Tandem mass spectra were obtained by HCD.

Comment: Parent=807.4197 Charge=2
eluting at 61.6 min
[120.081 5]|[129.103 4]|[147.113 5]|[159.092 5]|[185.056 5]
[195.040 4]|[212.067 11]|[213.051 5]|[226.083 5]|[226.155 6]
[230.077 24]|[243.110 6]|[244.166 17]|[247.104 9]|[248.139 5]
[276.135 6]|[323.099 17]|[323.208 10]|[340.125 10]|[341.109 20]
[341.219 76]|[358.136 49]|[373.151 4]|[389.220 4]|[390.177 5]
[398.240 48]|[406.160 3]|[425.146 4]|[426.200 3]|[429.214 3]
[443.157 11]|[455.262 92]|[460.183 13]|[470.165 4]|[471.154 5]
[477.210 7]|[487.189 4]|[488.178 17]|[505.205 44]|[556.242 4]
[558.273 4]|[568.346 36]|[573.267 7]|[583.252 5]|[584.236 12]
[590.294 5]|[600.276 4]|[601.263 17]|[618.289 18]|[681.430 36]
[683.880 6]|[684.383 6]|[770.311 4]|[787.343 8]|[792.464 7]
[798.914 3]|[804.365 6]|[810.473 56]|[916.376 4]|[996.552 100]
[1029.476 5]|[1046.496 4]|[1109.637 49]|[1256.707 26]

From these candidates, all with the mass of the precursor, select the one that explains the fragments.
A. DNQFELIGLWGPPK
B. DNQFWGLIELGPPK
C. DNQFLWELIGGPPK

DNQFLWELIGGPPK, option C. b and y ions matched to peaks: 9 for A, 9 for B and 17 for C.

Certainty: very strong, 99%
Ions assigned: y1 = 147.113 | y2 = 244.166 | y3 = 341.219 | y4 = 398.240 | y5 = 455.262 | y6 = 568.346 | y7 = 681.430 | y8 = 810.473 | y9 = 996.552 | y10 = 1109.637 | y11 = 1256.707 | b2 = 230.077 | b3 = 358.136 | b4 = 505.205 | b5 = 618.289 | b6 = 804.365 | b8 = 1046.496 | y1-H2O = 129.103 | y2-H2O = 226.155 | y3-H2O = 323.208 | y8-H2O = 792.464 | y12-H2O 2+ = 683.880 | b2-H2O = 212.067 | b2-NH3 = 213.051 | b3-H2O = 340.125 | b3-NH3 = 341.109 | b4-H2O = 487.189 | b4-NH3 = 488.178 | b5-H2O = 600.276 | b5-NH3 = 601.263 | b6-NH3 = 787.343 | b7-NH3 = 916.376 | b8-NH3 = 1029.476 | a4 = 477.210 | a5 = 590.294 | p-NH3 2+ = 798.914 | int NQ = 243.110 | int QF-CO = 248.139 | int QF = 276.135 | int QFL = 389.220 | int NQF = 390.177 | int LWE = 429.214 | Imm-F = 120.081 | Imm-W = 159.092 | y12-H2O 2+ 13C = 684.383